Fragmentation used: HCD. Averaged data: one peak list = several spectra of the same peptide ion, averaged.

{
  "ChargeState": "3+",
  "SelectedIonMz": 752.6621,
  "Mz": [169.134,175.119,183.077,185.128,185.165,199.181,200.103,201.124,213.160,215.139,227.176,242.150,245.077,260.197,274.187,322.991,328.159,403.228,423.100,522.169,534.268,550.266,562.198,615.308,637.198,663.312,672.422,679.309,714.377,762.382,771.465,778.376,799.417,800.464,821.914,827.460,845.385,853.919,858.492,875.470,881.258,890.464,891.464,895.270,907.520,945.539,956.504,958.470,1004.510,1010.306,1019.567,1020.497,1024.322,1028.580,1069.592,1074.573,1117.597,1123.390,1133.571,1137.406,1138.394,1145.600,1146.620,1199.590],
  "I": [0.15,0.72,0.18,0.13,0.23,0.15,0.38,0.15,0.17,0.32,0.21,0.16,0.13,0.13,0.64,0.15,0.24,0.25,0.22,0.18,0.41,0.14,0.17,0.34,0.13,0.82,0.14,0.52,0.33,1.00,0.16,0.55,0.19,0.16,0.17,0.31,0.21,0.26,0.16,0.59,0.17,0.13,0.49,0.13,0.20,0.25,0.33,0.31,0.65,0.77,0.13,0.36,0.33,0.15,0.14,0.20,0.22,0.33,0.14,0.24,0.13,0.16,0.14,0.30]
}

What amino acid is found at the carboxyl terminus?
That is arginine (R).

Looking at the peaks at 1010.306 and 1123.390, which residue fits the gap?
The peaks are 113.084 apart, matching leucine or isoleucine (L/I) with residue mass 113.084.

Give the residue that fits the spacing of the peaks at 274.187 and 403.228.
Spacing 129.041 -> glutamate (E), residue mass 129.043.

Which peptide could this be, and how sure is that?
1. C(cam)DM(ox)VDDEELLEL(ox)VEMEVR (99%)

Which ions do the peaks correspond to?
175.119  y1
274.187  y2
403.228  y3
423.100  b3
522.169  b4
534.268  y4
637.198  b5
663.312  y5
762.382  y6
881.258  b7
891.464  y7
1010.306  b8
1020.497  y8
1123.390  b9
1133.571  y9

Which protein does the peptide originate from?
Elongation factor Tu 2 (tufB, P0CE48), residues 138 to 155 (not unique: other genes encoding it, 1).

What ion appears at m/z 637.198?
m/z 637.198 corresponds to b5, i.e. the first 5 residues (CDMVD), charge 1+.

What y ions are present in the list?
y1, y2, y3, y4, y5, y6, y7, y8 and y9.